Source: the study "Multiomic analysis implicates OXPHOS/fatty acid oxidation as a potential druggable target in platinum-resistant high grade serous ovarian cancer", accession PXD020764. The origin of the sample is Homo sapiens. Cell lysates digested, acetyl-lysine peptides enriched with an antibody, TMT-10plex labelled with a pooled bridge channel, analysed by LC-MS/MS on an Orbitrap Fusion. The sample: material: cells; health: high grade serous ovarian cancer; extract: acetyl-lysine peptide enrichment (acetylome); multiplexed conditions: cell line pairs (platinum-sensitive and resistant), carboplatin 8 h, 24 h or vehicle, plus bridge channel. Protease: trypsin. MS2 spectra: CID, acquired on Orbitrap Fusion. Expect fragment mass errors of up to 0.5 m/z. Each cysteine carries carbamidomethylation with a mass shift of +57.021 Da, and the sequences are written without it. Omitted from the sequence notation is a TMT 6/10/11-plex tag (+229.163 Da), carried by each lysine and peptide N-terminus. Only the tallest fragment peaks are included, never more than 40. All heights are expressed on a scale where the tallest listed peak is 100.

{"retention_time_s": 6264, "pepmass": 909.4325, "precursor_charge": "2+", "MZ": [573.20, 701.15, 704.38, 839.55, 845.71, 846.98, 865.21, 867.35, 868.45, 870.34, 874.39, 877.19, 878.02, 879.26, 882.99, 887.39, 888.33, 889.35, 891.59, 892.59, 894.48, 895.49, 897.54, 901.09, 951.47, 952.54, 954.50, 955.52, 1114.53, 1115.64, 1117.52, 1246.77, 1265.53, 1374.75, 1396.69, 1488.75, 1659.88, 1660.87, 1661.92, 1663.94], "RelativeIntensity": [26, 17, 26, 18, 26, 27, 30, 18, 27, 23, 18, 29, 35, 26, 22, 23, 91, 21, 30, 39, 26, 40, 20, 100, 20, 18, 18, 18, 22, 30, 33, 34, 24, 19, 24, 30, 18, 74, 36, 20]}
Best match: TNQMYSYFMFTR
Probability: 0.90
Modified residues: only the fixed ones
Theoretical neutral mass: 1816.8480 Da
Bonds covered: 5 of 11
From protein: Complex I intermediate-associated protein 30, mitochondrial (NDUFAF1, Q9Y375)
Measured neutral mass: 1816.850 Da
Order taken from the database: T1-Q3, F8-R12
Ions assigned: 573.20 b3, 701.15 y5, 704.38 b4, 839.55 a5, 867.35 b5, 951.47 y7, 954.50 b6, 1114.53 y8, 1117.52 b7